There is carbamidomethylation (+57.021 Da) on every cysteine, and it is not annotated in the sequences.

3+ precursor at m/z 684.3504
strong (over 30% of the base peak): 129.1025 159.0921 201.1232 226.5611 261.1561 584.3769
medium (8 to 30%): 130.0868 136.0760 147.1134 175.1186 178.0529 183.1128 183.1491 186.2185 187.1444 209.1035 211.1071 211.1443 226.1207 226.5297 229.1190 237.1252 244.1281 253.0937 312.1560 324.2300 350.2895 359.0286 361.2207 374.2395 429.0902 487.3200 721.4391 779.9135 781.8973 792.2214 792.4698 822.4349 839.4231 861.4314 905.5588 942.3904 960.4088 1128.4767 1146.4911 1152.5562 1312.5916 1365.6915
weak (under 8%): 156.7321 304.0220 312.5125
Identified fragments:
129.1025	y1-18
130.0868	y1-17
136.0760	Imm-Y
147.1134	y1
159.0921	Imm-W
183.1491	internal PL-28
201.1232	a2
209.1035	internal AH
211.1071	b2-18
211.1443	internal PL
229.1190	b2
244.1281	y2-17
253.0937	internal HD
261.1561	y2
312.1560	b3-18
324.2300	internal PLI
361.2207	y6^2+
374.2395	y3
487.3200	y4
584.3769	y5
721.4391	y6
779.9135	y14^2+
792.4698	y7
861.4314	y15^2+
905.5588	y8
942.3904	b9-18
960.4088	b9
1128.4767	b10-18
1146.4911	b10
1312.5916	b12-18
Interpretation: EVTYGHDGTWIAHPLINK
Confidence in the match: secure
Mods: none | Calculated monoisotopic mass: 2050.0272 Da | Precursor mass error: +1.0 ppm | Bonds covered: 12 of 17 | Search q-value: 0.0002 | Residues the ladder does not order: E1-V2, G5-T9

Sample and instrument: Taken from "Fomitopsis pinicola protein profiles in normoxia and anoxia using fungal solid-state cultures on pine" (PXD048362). Organism(s): Fomitopsis pinicola. Cleaved with trypsin. What were the spectra measured on? Orbitrap Exploris 480.